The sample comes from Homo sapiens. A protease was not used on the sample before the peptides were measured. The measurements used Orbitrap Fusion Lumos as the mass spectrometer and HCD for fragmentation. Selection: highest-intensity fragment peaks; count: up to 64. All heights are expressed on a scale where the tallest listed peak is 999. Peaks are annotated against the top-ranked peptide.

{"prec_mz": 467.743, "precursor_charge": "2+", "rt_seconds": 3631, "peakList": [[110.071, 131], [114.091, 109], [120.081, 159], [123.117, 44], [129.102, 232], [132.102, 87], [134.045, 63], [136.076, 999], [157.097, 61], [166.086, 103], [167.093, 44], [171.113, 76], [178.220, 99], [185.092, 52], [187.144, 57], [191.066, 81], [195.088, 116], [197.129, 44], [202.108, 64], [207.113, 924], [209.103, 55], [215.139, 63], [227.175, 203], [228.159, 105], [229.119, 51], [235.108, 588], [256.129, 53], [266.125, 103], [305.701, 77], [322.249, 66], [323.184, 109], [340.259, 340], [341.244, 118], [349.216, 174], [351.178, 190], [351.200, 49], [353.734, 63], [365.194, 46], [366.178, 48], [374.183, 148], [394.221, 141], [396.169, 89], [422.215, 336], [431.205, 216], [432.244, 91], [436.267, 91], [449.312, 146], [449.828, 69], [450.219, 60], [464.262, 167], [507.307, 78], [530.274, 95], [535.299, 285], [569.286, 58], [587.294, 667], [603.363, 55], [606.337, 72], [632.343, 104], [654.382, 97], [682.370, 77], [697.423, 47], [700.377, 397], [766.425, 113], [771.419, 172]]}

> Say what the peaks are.
* 166.086 = y1+
* 374.183 = y3+
* 431.205 = y4+
* 530.274 = y5+
* 587.294 = y6+
* 700.377 = y7+
* 771.419 = y8+
* 235.108 = b2+
* 207.113 = a2+
* 129.102 = internal-GV-CO
* 157.097 = internal-GV
* 167.093 = internal-GH-CO
* 171.113 = internal-IG
* 195.088 = internal-GH
* 209.103 = internal-HA
* 266.125 = internal-GHA
* 351.178 = internal-GVGH
* 365.194 = internal-VGHA
* 110.071 = immonium H
* 120.081 = immonium F
* 136.076 = immonium Y

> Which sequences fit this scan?
- YAIGVGHAF 99%

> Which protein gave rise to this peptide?
Integrin alpha-D (ITGAD, Q13349), residues 283 to 291.

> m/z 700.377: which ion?
The ion observed at m/z 700.377 is y7+. It represents the last 7 residues (IGVGHAF), charge 1+.

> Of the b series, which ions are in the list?
b2.